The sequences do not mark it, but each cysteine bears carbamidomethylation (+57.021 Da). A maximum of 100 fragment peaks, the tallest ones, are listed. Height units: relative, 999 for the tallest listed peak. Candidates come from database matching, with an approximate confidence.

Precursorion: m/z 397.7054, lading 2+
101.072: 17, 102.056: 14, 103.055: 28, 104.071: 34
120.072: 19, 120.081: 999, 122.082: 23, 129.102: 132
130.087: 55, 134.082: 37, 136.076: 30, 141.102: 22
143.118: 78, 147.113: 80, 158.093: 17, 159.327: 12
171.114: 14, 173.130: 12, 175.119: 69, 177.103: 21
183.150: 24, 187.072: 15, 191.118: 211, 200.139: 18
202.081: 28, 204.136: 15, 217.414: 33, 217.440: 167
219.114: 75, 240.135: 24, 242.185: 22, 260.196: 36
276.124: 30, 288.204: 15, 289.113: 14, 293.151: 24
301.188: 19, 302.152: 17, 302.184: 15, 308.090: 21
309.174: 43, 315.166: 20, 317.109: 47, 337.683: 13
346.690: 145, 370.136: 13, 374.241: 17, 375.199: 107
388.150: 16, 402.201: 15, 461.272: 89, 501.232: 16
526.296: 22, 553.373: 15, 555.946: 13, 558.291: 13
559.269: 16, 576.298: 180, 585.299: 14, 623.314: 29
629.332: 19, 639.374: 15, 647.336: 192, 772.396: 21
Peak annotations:
- y1+ +K, 147.113
- y2+ +L, 260.196
- y3+ +N, 374.241
- y4+ +S, 461.272
- y5+ +D, 576.298
- y6+ +A, 647.336
- b2+ +FA, 219.114
- y1-H2O+, 129.102
- y1-NH3+, 130.087
- y2-H2O+, 242.185
- y5-H2O+, 558.291
- y5-NH3+, 559.269
- y6-H2O+, 629.332
- y6-H2O++, 315.166
- a2+, 191.118
- int(AD), 187.072
- int(SN), 202.081
- int(DSN), 317.109
- imm. F, 120.081
Interpretation: FADSNLK - 0.99
Mods: none
Calculated mass: 793.3970 Da
Intensity explained: 62%
Bonds covered: 6 of 6
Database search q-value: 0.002
Measured neutral mass: 793.396 Da
Residues the ladder does not order: none

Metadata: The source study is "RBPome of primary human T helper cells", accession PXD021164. The biological material was derived from Homo sapiens. The study maps RNA-binding proteins (the RBPome) of primary T helper cells by UV crosslinking followed by oligo-dT RNA interactome capture and orthogonal organic phase separation. This human RNA interactome capture subset compares UV-crosslinked with non-crosslinked CD4+ T cell blasts cultured under TH0 conditions from separate donors, plus one induced regulatory T cell sample. The sample: material: CD4+ T helper cells (TH0 culture); treatment: UV crosslinking; extract: oligo-dT RNA interactome capture eluate, RNase treated. Cleavage enzyme: trypsin. For these measurements the instrument was Q Exactive HF and fragmentation was done by HCD.